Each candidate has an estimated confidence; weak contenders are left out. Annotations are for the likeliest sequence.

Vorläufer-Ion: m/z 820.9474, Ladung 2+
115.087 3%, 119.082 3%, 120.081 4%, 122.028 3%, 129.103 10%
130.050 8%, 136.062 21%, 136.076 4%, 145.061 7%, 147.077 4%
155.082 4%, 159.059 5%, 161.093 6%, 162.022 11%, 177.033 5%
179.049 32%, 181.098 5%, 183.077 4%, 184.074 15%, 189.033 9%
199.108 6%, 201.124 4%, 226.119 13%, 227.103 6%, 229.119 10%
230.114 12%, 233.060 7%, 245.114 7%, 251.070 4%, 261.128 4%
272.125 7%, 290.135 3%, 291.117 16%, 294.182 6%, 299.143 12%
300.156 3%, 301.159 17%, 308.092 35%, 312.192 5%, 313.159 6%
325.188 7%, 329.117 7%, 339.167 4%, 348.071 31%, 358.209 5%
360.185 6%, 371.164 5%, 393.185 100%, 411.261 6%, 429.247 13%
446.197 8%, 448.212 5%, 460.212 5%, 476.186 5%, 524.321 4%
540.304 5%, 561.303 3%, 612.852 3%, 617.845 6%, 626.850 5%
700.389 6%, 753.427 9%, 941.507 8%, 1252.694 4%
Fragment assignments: 161.093 y(2) +AA; 290.135 y(3) +E; 700.389 y(7); 230.114 b(2) +TQ; 358.209 b(3) +K; 429.247 b(4) +A; 753.427 b(7) +PQV; 941.507 b(9) +ST; 1252.694 b(12) +PTL; 626.850 b(12) 2+; 272.125 y(3)-H2O; 561.303 b(11)-H2O 2+; 617.845 b(12)-H2O 2+
Match: TQKAPQVSTPTLVEAA
Conf.: probable
Formula: C71H121N19O25
Calculated mass: 1639.8781 Da
Explained intensity: 14%
Bond coverage: 8 of 15

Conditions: The sample under study is from Mus musculus. Which protease was used? None; the peptides were measured undigested. How were the ions fragmented? By HCD.